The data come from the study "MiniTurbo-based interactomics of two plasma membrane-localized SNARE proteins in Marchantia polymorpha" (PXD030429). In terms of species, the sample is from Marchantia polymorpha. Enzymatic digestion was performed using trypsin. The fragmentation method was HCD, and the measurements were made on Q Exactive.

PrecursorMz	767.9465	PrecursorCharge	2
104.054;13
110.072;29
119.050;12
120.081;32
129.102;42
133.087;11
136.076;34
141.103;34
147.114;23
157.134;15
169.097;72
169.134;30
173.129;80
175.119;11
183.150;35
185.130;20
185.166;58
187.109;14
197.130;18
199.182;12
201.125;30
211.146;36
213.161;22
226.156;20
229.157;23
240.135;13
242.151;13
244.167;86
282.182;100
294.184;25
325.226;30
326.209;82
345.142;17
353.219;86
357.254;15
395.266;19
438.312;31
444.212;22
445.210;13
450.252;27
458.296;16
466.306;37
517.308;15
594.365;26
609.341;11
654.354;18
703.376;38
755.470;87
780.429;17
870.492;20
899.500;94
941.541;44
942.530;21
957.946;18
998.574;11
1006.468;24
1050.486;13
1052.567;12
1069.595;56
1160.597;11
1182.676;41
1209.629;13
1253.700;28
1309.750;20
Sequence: APLALQADPSLTLPK
Confidence: very strong, 99%
PTMs: none; Calculated mass: 1533.8766 Da; Precursor error: +1.2 ppm; Cleavages seen: 11 of 14; Protein: TRASH domain-containing protein (AXG93_1200s1440, A0A176WLU8); Protein positions: 136-150; Protein's organism: Marchantia polymorpha; Observed mass: 1533.878 Da
Peak assignments: 282.182 = b3; 755.470 = y7; 244.167 = y2; 353.219 = b4; 173.129 = SL-CO internal; 169.097 = b2; 1069.595 = y10; 941.541 = y9; 129.102 = y1-H2O; 1182.676 = y11; 466.306 = b5; 211.146 = PL internal; 183.150 = PL-CO internal; 141.103 = a2; 438.312 = a5; 201.125 = SL internal; 325.226 = a4; 1253.700 = y12; 594.365 = b6; 147.114 = y1; 870.492 = y8; 185.130 = LA internal; 226.156 = y2-H2O; 395.266 = PLAL internal; 780.429 = b8; 458.296 = y4; 157.134 = LA-CO internal; 357.254 = y3; 242.151 = LQ internal; 1052.567 = y10-NH3